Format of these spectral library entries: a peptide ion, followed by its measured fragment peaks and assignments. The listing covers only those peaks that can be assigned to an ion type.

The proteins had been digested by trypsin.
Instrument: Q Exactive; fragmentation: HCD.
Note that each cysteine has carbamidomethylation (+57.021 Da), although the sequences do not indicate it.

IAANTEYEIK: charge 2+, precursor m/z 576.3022
<peaks>
84.045 : 2 <imm. E-H2O>
84.081 : 7 <imm. K-NH3>
86.097 : 100 <imm. L/I>
87.056 : 2 <imm. N>
102.055 : 2 <imm. E>
115.087 : 3 <int AA-CO>
129.102 : 11 <y(1)-H2O>
130.086 : 5 <y(1)-NH3>
136.076 : 7 <imm. Y>
143.081 : 3 <int AA>
147.113 : 9 <y(1)>
157.134 : 34 <a(2)>
158.092 : 2 <int AN-CO>
185.128 : 32 <b(2)>
186.087 : 3 <int AN>
216.098 : 3 <int NT>
231.097 : 2 <int TE>
256.165 : 3 <b(3)>
260.197 : 8 <y(2)>
265.118 : 2 <int EY-CO>
287.135 : 1 <int ANT>
293.113 : 5 <int EY>
371.228 : 3 <y(3)-H2O>
389.238 : 3 <y(3)>
416.178 : 2 <int ANTE>
439.716 : 2 <y(7)-H2O²⁺>
475.236 : 1 <y(8)-H2O²⁺>
523.204 : 1 <int TEYE>
552.303 : 8 <y(4)>
681.345 : 3 <y(5)>
782.392 : 6 <y(6)>
879.417 : 2 <y(7)-NH3>
896.435 : 6 <y(7)>
950.453 : 2 <y(8)-NH3>
967.472 : 15 <y(8)>
1021.489 : 2 <y(9)-NH3>
1038.509 : 10 <y(9)>
</peaks>
Probability correct: 99%

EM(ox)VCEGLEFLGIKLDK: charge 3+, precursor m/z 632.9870
<peaks>
147.113 : 74 <y(1)>
213.087 : 24 <b(2)-CH4SO>
259.074 : 100 <b(2)-H2O>
262.139 : 20 <y(2)>
277.085 : 31 <b(2)>
299.207 : 15 <int GIK>
347.102 : 38 <int CEG>
357.213 : 18 <y(3)-H2O>
358.142 : 22 <b(3)-H2O>
375.223 : 21 <y(3)>
503.319 : 35 <y(4)>
673.423 : 68 <y(6)>
786.507 : 32 <y(7)>
933.573 : 24 <y(8)>
1062.619 : 23 <y(9)>
1232.728 : 18 <y(11)>
</peaks>
Probability correct: 99%

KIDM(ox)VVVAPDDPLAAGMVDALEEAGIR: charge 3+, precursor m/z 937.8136
<peaks>
200.103 : 5 <int AAG>
211.144 : 14 <int PL>
213.087 : 6 <int PD>
263.069 : 6 <int DM(ox)>
282.181 : 18 <int PLA>
288.202 : 6 <y(2)>
328.113 : 62 <int PDD>
345.224 : 24 <y(3)>
353.218 : 9 <int PLAA>
362.137 : 8 <int DM(ox)V>
399.150 : 24 <int APDD>
416.261 : 30 <y(4)>
425.166 : 16 <int PDDP>
461.206 : 9 <int DM(ox)VV>
538.250 : 16 <int PDDPL>
545.303 : 29 <y(5)>
600.302 : 8 <b(11)²⁺>
603.316 : 12 <b(5)>
609.287 : 23 <int PDDPLA>
648.828 : 35 <b(12)²⁺>
656.337 : 6 <y(6)-H2O>
674.345 : 45 <y(6)>
702.384 : 24 <b(6)>
705.370 : 8 <b(13)²⁺>
737.451 : 7 <b(7)-CH4SO>
740.888 : 9 <b(14)²⁺>
741.389 : 10 <b(14)²⁺ M+1>
787.429 : 33 <y(7)>
801.452 : 47 <b(7)>
804.919 : 6 <b(16)²⁺>
805.420 : 8 <b(16)²⁺ M+1>
808.492 : 12 <b(8)-CH4SO>
844.497 : 6 <a(8)>
858.467 : 58 <y(8)>
872.490 : 79 <b(8)>
973.494 : 86 <y(9)>
1072.562 : 69 <y(10)>
1084.573 : 5 <b(10)>
1135.601 : 5 <b(11)-CH4SO>
1199.596 : 60 <b(11)>
1203.602 : 29 <y(11)>
1242.607 : 4 <y(12)-H2O>
1260.624 : 100 <y(12)>
1331.661 : 56 <y(13)>
1402.699 : 26 <y(14)>
1409.735 : 4 <b(13)>
1480.765 : 5 <b(14)>
</peaks>
Probability correct: 99%

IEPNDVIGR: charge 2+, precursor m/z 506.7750
<peaks>
72.081 : 11 <imm. V>
84.045 : 2 <imm. E-H2O>
86.097 : 100 <imm. L/I>
102.055 : 7 <imm. E>
112.087 : 2 <imm. R-NH3>
158.092 : 2 <y(1)-NH3>
175.119 : 8 <y(1)>
184.108 : 4 <int PN-CO>
212.103 : 12 <int PN>
215.114 : 2 <y(2)-NH3>
215.139 : 43 <a(2)>
230.077 : 2 <int ND>
232.140 : 12 <y(2)>
243.134 : 19 <b(2)>
327.129 : 8 <int PND>
345.224 : 15 <y(3)>
377.197 : 7 <y(7)-NH3²⁺>
385.711 : 53 <y(7)²⁺>
426.198 : 6 <int PNDV>
444.292 : 15 <y(4)>
559.319 : 17 <y(5)>
656.334 : 2 <y(6)-NH3>
673.362 : 18 <y(6)>
770.414 : 50 <y(7)>
</peaks>
Probability correct: 99%